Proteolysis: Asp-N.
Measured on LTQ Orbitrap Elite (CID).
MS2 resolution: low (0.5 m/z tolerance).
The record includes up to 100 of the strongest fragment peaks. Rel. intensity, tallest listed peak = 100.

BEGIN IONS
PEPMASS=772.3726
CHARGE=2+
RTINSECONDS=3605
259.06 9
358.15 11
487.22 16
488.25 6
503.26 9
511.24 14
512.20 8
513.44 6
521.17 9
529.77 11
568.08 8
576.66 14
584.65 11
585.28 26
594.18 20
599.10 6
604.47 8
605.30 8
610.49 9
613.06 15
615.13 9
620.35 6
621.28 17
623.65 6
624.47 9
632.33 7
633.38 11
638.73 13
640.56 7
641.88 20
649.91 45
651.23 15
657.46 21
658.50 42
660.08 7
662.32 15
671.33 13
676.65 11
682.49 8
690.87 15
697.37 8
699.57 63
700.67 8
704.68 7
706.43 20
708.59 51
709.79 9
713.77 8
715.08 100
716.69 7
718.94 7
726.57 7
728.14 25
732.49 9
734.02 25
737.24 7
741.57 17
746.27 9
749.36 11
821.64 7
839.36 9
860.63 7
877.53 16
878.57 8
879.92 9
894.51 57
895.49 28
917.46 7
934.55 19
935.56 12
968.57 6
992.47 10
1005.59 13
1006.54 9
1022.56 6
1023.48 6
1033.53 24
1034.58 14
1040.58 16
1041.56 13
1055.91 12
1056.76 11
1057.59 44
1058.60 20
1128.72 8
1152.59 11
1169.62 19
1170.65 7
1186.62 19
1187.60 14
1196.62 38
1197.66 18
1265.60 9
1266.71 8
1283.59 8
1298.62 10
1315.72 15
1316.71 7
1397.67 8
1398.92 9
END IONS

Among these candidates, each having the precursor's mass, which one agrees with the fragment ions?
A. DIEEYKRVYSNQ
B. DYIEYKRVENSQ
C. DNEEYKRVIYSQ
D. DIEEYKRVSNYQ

A - DIEEYKRVYSNQ. Count the b and y ions that match: 21 for A, 15 for B, 9 for C and 17 for D.

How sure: almost certain
Labelled peaks: 715.08 = y11^2+; 699.57 = b11^2+; 894.51 = y7; 1057.59 = y8; 658.50 = y10^2+; 1196.62 = b9; 895.49 = y7 isotope; 1033.53 = b8; 1058.60 = y8 isotope; 1169.62 = y9-NH3; 934.55 = b7; 1186.62 = y9; 1197.66 = b9 isotope; 1040.58 = y8-NH3; 487.22 = b4; 1315.72 = y10; 1187.60 = y9 isotope; 511.24 = y4; 1034.58 = b8 isotope; 1041.56 = y8-NH3 isotope; 1005.59 = a8; 935.56 = b7 isotope; 749.36 = y6-NH3; 358.15 = b3; 1298.62 = y10-NH3; 1265.60 = b10-H2O; 1266.71 = b10-H2O isotope; 1397.67 = b11; 1283.59 = b10; 1316.71 = y10 isotope; 1170.65 = y9-NH3 isotope; 632.33 = b5-H2O; 917.46 = b7-NH3; 488.25 = b4 isotope